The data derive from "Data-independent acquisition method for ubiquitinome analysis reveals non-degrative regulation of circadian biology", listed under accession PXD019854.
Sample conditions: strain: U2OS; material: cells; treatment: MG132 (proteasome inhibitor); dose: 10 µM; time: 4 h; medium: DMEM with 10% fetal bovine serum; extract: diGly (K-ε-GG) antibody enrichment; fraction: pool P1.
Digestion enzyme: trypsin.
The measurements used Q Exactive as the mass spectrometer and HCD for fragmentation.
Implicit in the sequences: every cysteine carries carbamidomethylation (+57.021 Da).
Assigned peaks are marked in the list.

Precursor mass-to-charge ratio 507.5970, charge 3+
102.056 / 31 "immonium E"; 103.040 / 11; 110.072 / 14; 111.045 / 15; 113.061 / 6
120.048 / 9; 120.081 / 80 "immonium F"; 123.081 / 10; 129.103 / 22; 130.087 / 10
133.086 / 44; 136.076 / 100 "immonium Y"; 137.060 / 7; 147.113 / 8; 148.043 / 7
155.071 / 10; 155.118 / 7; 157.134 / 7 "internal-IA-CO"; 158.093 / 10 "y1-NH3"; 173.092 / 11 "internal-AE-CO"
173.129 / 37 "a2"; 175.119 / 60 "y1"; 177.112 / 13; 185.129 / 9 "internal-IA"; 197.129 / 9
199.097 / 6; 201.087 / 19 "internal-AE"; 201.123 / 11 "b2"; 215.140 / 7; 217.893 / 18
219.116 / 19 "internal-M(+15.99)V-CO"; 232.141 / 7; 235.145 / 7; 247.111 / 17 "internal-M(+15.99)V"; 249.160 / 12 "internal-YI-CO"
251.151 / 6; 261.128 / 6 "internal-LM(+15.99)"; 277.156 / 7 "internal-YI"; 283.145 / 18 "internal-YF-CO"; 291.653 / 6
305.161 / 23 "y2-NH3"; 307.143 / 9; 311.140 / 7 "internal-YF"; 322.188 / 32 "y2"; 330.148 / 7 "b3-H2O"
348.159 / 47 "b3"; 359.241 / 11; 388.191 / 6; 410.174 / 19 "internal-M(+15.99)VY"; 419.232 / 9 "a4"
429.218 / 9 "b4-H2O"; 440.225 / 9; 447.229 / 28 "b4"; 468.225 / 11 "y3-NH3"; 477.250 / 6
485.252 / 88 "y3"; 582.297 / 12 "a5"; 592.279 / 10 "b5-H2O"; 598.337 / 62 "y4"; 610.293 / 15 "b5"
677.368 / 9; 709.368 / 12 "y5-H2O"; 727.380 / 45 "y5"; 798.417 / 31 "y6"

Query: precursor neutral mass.
The neutral mass is 1519.769 Da, from (m/z − 1.00728) × 3.

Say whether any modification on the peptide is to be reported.
Yes. To be listed: oxidation on M3.

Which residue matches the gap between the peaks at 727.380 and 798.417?
The spacing comes out at 71.037. That corresponds to alanine (A), residue mass 71.037.

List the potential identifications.
SLM(+15.99)VYIAEIYFR, highly likely

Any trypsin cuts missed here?
None present.

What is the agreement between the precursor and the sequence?
The mass error is -3.5 ppm, as the calculated m/z is 507.5988.

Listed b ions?
b2, b3, b4 and b5.

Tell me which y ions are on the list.
y1, y2, y3, y4, y5 and y6.